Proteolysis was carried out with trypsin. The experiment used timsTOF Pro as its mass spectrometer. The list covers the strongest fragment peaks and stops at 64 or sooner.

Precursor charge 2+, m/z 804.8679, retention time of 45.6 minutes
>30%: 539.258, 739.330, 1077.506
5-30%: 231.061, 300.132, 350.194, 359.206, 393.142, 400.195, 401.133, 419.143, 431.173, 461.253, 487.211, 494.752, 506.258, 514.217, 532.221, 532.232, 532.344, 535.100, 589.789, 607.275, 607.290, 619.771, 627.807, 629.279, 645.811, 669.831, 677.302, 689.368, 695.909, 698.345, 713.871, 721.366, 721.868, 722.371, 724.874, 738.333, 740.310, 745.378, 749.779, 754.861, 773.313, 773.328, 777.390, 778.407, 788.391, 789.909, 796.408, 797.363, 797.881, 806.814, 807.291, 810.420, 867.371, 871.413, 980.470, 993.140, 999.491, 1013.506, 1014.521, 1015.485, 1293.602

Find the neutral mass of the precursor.
Take the m/z, subtract 1.00728, multiply what remains by 2, and you get 1607.721 Da.

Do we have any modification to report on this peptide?
Yes - oxidation on M10.

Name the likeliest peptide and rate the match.
ISDDTPLEMM(ox)TSPR, 0.95

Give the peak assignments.
y9 = 1077.506; y9++ = 539.258; y13-H2O++ = 739.330; int SDDT = 419.143; b4 = 431.173; y7 = 867.371; b5-H2O = 514.217; b6 = 629.279; b8 = 871.413; y10++ = 589.789; y3 = 359.206; y6 = 738.333; y5 = 607.290; y8 = 980.470; y11 = 1293.602; b5 = 532.221